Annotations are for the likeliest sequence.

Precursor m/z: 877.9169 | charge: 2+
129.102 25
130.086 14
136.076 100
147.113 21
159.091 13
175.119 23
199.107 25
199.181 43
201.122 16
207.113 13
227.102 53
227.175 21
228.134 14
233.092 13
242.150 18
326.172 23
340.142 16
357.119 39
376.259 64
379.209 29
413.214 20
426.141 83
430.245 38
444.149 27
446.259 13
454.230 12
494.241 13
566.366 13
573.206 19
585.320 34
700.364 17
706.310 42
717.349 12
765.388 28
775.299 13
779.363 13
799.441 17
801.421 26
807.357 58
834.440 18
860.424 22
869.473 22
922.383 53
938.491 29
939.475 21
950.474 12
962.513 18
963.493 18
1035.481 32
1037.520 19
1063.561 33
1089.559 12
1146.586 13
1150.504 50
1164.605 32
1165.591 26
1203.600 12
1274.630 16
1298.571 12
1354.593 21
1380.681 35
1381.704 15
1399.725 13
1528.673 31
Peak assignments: {"807.357": "y7", "922.383": "y8", "1150.504": "y10", "199.181": "a2", "706.310": "y6", "1035.481": "y9", "1528.673": "y14", "379.209": "y3", "175.119": "y1", "1354.593": "y12", "227.175": "b2", "1146.586": "b11", "494.241": "y4"}
Top candidate: LLSSGFDIDTPDDFGR 99%
Mods: none | Theoretical neutral mass: 1753.8159 Da | Precursor error: +1.9 ppm | Intensity explained: 26% | Bonds covered: 11 of 15 | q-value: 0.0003 | Protein: Serine/threonine-protein phosphatase 6 regulatory ankyrin repeat subunit A (ANKRD28, O15084) | Position in protein: 391-406

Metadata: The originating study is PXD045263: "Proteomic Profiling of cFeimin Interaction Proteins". The sample analysed here came from Homo sapiens. The study searches for proteins that bind cFeimin in human skeletal muscle cells. Flag-tagged cFeimin was overexpressed by adenoviral infection in HSkMC cells, pulled down with anti-Flag beads after 48 h of differentiation, and two SDS-PAGE gel regions were analysed by mass spectrometry. The proteins were cleaved with trypsin. Spectra were recorded on Orbitrap Fusion using HCD fragmentation.